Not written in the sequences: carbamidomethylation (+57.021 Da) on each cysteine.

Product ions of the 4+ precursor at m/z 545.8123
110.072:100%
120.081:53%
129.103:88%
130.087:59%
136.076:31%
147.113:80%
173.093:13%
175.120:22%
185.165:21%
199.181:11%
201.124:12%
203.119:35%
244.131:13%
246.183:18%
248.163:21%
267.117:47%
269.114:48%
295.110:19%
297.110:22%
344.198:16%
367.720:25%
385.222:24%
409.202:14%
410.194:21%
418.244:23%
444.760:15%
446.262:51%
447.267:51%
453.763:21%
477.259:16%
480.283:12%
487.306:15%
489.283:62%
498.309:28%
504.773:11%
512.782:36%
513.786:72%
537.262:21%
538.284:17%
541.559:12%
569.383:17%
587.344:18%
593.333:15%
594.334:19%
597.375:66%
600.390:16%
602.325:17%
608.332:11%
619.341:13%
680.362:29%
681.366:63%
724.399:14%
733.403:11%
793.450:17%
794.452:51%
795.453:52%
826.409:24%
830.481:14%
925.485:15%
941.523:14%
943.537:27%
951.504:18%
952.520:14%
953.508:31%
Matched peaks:
* 147.113 = y1
* 246.183 = y2
* 587.344 = y5
* 830.481 = y7
* 385.222 = b3
* 498.309 = b4
* 597.375 = b5
* 367.720 = b6^2
* 418.244 = b7^2
* 453.763 = b8^2
* 489.283 = b9^2
* 619.341 = b11^2
* 733.403 = b13^2
* 129.103 = y1-18
* 130.087 = y1-17
* 593.333 = y10-18^2
* 444.760 = b8-18^2
* 480.283 = b9-18^2
* 724.399 = b13-18^2
* 569.383 = a5
* 541.559 = precursor-17^4
* 244.131 = TAA internal
* 110.072 = immonium H
What it could be: {"RLDLVHTAALM(ox)LDKNNLVK": "99%"}
Modifications: oxidation on M11
Monoisotopic mass: 2179.2147 Da
Explained intensity: 40%
Backbone bonds with an ion: 13 of 18
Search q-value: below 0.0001
Protein: U5 small nuclear ribonucleoprotein 200 kDa helicase (SNRNP200, O75643)
Location: 953-971
Neutral mass: 2179.220 Da
Order taken from the database: R1-D3, L10-M11, N15-L17

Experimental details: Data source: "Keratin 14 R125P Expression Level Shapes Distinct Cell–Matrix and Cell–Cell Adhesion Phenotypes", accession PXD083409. Origin (species): Homo sapiens. Recorded for this sample: material: integrin adhesion complexes from keratinocytes; time: 72 h culture; extract: DTBP-crosslinked integrin adhesion complex isolation, in-gel trypsin digestion. The proteins had been digested by trypsin. Which instrument? Q Exactive HF.